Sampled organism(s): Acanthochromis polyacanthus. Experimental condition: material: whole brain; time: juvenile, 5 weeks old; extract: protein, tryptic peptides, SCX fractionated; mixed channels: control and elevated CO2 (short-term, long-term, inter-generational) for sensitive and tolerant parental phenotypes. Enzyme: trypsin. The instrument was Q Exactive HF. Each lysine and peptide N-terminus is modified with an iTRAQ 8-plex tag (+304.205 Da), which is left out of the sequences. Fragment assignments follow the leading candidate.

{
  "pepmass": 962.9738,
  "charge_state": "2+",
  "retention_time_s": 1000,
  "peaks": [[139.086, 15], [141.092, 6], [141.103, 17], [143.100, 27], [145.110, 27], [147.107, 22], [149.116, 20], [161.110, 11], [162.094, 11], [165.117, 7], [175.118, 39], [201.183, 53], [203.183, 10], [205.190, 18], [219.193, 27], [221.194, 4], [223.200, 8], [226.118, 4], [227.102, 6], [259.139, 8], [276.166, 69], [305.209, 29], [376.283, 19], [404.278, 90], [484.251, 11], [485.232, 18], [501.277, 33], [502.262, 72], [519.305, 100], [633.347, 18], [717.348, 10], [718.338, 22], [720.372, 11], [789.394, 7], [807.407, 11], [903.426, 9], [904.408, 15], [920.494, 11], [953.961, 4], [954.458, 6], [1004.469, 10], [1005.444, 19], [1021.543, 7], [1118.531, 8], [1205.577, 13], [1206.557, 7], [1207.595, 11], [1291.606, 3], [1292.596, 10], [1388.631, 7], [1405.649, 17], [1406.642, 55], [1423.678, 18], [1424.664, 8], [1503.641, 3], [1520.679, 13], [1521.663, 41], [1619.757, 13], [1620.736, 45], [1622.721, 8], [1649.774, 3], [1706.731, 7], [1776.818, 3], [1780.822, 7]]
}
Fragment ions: 175.118 y(1) | 276.166 y(2) | 502.262 y(4) | 718.338 y(6) | 904.408 y(8) | 1005.444 y(9) | 1118.531 y(10) | 1205.577 y(11) | 1292.596 y(12) | 1406.642 y(13) | 1521.663 y(14) | 404.278 b(1) | 519.305 b(2) | 633.347 b(3) | 720.372 b(4) | 807.407 b(5) | 920.494 b(6) | 1021.543 b(7) | 1207.595 b(9) | 1423.678 b(11) | 1649.774 b(13) | 259.139 y(2)-NH3 | 484.251 y(4)-H2O | 485.232 y(4)-NH3 | 1388.631 y(13)-H2O | 1503.641 y(14)-H2O | 789.394 b(5)-H2O | 1405.649 b(11)-H2O | 376.283 a(1) | 953.961 p-H2O++ | 954.458 p-NH3++ | 227.102 internal-EP
Candidate: VDNSSLTGESEPQ(deam)TR, almost certain
Modified residues: deamidation on Q13
Chemical formula: C71[13C]7H129N22[15N]O33
Monoisotopic mass: 1923.9328 Da
Error: +0.1 ppm
Share of listed intensity explained: 60%
Neutral mass: 1923.933 Da